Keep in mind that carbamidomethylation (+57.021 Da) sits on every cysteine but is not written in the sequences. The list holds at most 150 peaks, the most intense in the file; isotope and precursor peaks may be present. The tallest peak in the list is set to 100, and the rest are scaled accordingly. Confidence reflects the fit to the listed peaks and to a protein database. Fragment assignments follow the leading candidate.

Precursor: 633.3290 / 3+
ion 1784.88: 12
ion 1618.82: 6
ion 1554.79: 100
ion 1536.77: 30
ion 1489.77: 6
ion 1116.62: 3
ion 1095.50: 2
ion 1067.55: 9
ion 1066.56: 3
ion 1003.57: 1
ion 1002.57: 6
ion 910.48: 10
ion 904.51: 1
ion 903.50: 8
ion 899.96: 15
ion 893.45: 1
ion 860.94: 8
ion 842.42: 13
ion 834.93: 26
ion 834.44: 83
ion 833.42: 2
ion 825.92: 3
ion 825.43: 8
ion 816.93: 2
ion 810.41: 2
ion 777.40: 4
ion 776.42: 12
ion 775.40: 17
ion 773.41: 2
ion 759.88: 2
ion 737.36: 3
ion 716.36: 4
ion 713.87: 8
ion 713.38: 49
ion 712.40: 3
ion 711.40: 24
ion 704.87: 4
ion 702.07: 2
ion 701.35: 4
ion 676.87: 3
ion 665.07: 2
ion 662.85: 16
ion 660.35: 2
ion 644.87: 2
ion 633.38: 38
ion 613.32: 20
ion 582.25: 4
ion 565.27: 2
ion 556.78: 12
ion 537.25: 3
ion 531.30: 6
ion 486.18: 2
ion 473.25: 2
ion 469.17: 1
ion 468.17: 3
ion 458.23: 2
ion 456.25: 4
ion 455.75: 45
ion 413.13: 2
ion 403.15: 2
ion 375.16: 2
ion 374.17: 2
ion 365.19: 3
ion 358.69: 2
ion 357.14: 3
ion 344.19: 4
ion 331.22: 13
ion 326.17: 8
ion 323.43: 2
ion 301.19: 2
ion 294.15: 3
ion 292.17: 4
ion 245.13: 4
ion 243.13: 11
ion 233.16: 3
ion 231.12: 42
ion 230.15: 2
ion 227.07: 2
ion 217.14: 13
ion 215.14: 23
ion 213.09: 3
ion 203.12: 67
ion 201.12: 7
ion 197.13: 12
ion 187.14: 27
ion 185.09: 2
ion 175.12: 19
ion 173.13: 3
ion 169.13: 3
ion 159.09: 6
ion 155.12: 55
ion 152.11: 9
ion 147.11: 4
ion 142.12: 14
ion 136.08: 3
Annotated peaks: 175.12 = y1+ +R, 331.22 = y2+ +R, 531.30 = y4+ +AE, 660.35 = y5+ +E, 773.41 = y6+ +I, 910.48 = y7+ +H, 455.75 = y7++, 556.78 = y9++ +SD, 613.32 = y10++ +I, 662.85 = y11++ +V, 713.38 = y12++ +T, 1554.79 = y13+ +E, 834.44 = y14++ +I, 899.96 = y15++ +M, 231.12 = b2+ +VM, 473.25 = b4+ +IE, 893.45 = y7-NH3+, 1095.50 = y9-NH3+, 704.87 = y12-NH3++, 1536.77 = y13-H2O+, 825.43 = y14-H2O++, 825.92 = y14-NH3++, 775.40 = b14-H2O++, 203.12 = a2+, 173.13 = internal TV-CO, 201.12 = internal TV, 215.14 = internal IE-CO, 217.14 = internal MI-CO, 243.13 = internal IE, 245.13 = internal MI, 374.17 = internal MIE, 456.25 = y7++ iso1
Peptide candidates: {"VMIETVISDHIEAERR": "99%"}
Modified residues: none | Chemical formula: C80H136N24O27S | Share of listed intensity explained: 60% | Bond coverage: 13 of 15 | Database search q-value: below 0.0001 | Source protein: UDP-glucose 4-epimerase (SMACR_01166, A0A8S8ZHJ5) | Position in protein: 161-176 | Stretches of unproven order: S8-D9, A13-E14

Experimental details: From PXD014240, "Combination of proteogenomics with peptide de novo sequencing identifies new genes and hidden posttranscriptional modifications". Sample origin: Sordaria macrospora. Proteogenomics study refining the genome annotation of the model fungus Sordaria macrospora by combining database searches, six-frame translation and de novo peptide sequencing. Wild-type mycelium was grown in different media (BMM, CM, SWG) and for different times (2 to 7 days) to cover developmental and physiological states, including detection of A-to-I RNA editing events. Sample details: strain: R19027 (wild type); genotype: wild type; genome: PRJNA391581; material: mycelium; time: 7 days; medium: BMM liquid medium; method: trypsin digestion, pH 8. Digestion protease: trypsin.